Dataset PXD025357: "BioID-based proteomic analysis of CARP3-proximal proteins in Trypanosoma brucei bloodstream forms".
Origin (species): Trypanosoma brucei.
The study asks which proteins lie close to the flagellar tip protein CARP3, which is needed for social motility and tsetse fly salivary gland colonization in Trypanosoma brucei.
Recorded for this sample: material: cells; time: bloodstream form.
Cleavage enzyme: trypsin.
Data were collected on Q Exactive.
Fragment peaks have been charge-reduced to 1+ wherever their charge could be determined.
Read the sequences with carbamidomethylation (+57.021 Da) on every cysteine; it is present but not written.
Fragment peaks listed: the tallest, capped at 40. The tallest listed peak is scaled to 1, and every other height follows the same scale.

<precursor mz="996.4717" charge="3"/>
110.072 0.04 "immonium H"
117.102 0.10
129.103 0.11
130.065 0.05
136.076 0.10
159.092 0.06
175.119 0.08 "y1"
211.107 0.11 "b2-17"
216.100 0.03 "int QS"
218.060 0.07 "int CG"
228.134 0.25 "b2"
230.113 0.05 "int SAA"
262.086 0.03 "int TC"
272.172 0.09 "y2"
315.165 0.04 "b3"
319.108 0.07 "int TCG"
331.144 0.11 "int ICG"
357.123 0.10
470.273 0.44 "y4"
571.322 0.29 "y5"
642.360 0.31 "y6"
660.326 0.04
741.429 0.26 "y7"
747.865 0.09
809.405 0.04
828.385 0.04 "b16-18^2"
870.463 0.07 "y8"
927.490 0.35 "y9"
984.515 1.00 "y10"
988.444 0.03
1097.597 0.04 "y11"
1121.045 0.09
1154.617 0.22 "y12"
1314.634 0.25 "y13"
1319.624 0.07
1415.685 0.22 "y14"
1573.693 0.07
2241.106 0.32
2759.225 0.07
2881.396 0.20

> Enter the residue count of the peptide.
Its length is 29 residues.

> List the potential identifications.
VQSAAMETHSSICGITCGLGGEVATPTPR
Match confidence: confident, 99%